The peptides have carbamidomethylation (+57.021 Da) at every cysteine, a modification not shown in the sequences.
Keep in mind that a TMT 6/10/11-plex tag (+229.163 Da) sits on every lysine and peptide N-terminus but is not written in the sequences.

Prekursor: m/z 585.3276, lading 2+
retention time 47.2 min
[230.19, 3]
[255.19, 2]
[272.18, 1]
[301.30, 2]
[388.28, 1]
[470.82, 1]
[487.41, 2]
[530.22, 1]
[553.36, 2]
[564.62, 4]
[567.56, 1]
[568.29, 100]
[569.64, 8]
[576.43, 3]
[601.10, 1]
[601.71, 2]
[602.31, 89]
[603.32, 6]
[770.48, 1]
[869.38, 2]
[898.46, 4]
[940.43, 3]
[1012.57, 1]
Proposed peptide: ASVDPAQPR
How sure: 99%
Modified residues: only the fixed ones
Elemental formula: C47[13C]4H85N14[15N]O16
Calculated mass: 1168.6403 Da
Precursor error: +0.3 ppm
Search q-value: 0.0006
Protein match: Nuclear pore complex protein Nup98-Nup96 (PAPYR_6845, A0ABQ8ULG2)
Residues: 1888-1896
Taxon: Paratrimastix pyriformis
Observed mass: 1168.641 Da
Explained peaks: [(272.18, "y2"), (568.29, "y5"), (576.43, "p-18^2"), (602.31, "b4"), (603.32, "b4 M+1"), (770.48, "b6"), (869.38, "y8"), (898.46, "b7")]

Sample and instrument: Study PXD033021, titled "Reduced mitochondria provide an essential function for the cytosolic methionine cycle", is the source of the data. Species: Paratrimastix pyriformis. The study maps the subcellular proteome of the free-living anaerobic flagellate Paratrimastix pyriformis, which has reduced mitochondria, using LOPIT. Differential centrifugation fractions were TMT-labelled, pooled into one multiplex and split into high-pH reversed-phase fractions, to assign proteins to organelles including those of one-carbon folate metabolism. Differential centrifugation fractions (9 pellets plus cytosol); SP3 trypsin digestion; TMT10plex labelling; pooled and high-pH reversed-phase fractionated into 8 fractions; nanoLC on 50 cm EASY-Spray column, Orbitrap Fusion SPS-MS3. Recorded for this sample: material: cells; tmt channels: differential centrifugation subcellular fractions (LOPIT). The protein sample was treated with trypsin for digestion. How were the spectra acquired? On Orbitrap Fusion, using CID. Fragments were measured at unit resolution, so match them within 0.5 m/z.